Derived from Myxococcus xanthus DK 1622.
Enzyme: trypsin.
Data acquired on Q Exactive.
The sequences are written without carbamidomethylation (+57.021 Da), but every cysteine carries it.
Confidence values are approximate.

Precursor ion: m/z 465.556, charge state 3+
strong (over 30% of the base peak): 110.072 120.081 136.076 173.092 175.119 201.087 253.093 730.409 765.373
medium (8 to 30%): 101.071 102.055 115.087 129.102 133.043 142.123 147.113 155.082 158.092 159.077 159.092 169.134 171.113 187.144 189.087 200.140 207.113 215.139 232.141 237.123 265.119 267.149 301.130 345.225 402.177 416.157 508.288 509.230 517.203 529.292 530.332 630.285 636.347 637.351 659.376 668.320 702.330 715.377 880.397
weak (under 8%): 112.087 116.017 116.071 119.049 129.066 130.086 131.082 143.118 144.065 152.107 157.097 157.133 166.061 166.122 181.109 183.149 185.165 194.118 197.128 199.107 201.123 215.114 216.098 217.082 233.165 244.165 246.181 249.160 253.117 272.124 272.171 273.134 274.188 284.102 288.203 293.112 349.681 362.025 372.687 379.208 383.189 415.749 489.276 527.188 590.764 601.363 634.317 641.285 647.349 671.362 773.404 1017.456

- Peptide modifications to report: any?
  Negative.

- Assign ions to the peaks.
  y1+ (175.119), y2+ (232.141), y3+ (345.225), y4+ (508.288), y5+ (668.320), y6+ (765.373), y6++ (383.189), y7+ (880.397), y8+ (1017.456), y8++ (509.230), y9++ (590.764), y10++ (641.285), b2+ (215.139), b5+ (630.285), y1-NH3+ (158.092), y2-NH3+ (215.114), b2-H2O+ (197.128), a2+ (187.144), internal-TYH (402.177), internal-YHD (416.157), internal-TYHD (517.203), imm(H) (110.072), imm(R-NH3) (112.087), imm(C(cam)) (133.043), imm(Y) (136.076)

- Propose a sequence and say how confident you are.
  {"LTYHDPCYLGR": "99%"}

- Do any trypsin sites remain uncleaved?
  Count: 0.